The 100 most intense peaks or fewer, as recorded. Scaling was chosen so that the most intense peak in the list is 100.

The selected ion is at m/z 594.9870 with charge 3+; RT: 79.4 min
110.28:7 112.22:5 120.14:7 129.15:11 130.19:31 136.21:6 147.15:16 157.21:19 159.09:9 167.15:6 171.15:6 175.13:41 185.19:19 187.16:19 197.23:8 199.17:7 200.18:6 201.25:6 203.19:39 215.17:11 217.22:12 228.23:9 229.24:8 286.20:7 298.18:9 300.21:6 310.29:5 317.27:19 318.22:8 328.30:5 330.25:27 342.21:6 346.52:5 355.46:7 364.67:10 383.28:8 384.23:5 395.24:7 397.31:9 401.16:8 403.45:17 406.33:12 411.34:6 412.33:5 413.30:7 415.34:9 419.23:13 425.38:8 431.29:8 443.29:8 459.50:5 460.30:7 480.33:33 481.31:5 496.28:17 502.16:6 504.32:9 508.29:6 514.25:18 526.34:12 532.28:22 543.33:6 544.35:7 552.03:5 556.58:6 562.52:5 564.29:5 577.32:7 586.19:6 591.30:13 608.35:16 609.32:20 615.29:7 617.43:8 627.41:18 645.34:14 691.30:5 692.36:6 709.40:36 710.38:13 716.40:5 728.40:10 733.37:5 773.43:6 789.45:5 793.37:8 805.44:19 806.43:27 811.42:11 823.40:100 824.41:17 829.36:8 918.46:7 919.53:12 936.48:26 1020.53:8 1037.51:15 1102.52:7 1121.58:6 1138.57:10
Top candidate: TTTDLLTTLNTQYGLK - almost certain, 99%
Modifications: none
Chemical formula: C78H131N19O28
Monoisotopic mass: 1781.9411 Da
Precursor error: -1.1 ppm
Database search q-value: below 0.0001
From protein: Virion structural protein (SPN3US_0141, G5DEN4)
Precursor neutral mass: 1781.939 Da
Residues whose order the peaks leave open: T3-D4, G14-L15
Annotation:
y1-H2O 129.15
immonium Y 136.21
y1 147.15
y3 2+ 159.09
a2 175.13
b2-H2O 185.19
b2 203.19
b3-H2O 286.20
y3-NH3 300.21
y3 317.27
b4-H2O 401.16
b8-H2O 2+ 415.34
b4 419.23
y4 480.33
y4 isotope 481.31
a5 504.32
b5-H2O 514.25
b5 532.28
y5-NH3 591.30
y5 608.35
b6-H2O 627.41
b6 645.34
y6-NH3 692.36
y6 709.40
y6 isotope 710.38
b7-H2O 728.40
y7-H2O 805.44
y7-NH3 806.43
y7 823.40
y7 isotope 824.41
y8-NH3 919.53
y8 936.48
y9-NH3 1020.53
y9 1037.51
y10 1138.57

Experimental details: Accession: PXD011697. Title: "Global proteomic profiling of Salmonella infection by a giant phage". Organism: Salmonella phage SPN3US. Sample conditions: material: cells; medium: M9CA medium with glucose. The proteins had been digested by trypsin. MS instrument: Orbitrap Fusion Lumos. Expect fragment mass errors of up to 0.5 m/z.